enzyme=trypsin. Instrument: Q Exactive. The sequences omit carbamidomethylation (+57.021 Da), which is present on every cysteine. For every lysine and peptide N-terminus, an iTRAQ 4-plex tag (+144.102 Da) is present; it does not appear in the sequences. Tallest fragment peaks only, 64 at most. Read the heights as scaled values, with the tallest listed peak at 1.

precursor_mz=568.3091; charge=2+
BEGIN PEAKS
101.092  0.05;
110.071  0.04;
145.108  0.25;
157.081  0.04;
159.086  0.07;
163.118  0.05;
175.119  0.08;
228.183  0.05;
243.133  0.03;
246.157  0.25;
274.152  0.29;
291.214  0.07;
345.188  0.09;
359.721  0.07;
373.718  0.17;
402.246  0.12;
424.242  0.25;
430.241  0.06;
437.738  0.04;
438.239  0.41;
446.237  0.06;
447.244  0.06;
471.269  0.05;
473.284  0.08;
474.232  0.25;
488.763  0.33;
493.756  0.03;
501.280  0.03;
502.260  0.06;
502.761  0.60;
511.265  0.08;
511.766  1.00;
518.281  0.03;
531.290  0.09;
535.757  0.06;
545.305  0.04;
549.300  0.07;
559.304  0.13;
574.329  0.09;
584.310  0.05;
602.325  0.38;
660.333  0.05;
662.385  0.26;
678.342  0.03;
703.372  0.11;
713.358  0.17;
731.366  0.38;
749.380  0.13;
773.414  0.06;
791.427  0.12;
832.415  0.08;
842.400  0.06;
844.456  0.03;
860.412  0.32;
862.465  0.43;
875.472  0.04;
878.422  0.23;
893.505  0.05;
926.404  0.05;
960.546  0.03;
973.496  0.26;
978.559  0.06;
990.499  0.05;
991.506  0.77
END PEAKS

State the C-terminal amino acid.
L/I = leucine or isoleucine.

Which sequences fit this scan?
EAEKEEL (almost certain, 98%)

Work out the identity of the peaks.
{"662.39": "y4+", "791.43": "y5+", "862.47": "y6+", "274.15": "b1+", "345.19": "b2+", "474.23": "b3+", "373.72": "b4++", "875.47": "b5+", "438.24": "b5++", "502.76": "b6++", "243.13": "y2-H2O+", "773.41": "y5-H2O+", "844.46": "y6-H2O+", "493.76": "b6-H2O++", "246.16": "a1+", "446.24": "a3+", "559.30": "prec-H2O++", "473.28": "internal AEK", "531.29": "internal EKE", "602.33": "internal AEKE", "660.33": "internal EKEE", "145.11": "tag ion"}

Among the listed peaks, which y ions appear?
y4, y5 and y6.